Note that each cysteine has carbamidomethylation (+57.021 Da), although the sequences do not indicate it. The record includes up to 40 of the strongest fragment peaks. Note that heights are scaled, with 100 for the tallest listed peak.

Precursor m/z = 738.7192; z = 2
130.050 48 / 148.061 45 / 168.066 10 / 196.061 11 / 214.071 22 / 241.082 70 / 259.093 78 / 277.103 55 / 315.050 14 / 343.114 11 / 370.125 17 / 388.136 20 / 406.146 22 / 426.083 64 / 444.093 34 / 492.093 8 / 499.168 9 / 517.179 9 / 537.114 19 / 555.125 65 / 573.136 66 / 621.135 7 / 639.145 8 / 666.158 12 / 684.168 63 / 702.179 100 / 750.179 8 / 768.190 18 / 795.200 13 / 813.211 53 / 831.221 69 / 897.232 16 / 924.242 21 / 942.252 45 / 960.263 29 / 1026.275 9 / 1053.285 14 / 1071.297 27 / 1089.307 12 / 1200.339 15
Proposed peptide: unidentified

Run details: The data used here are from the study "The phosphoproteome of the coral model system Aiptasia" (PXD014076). Taxonomy: Exaiptasia diaphana. Sample details: material: whole anemones; extract: TiO2 phosphopeptide enrichment after high pH fractionation. Protease: trypsin. Fragment peaks have been charge-reduced to 1+ wherever their charge could be determined.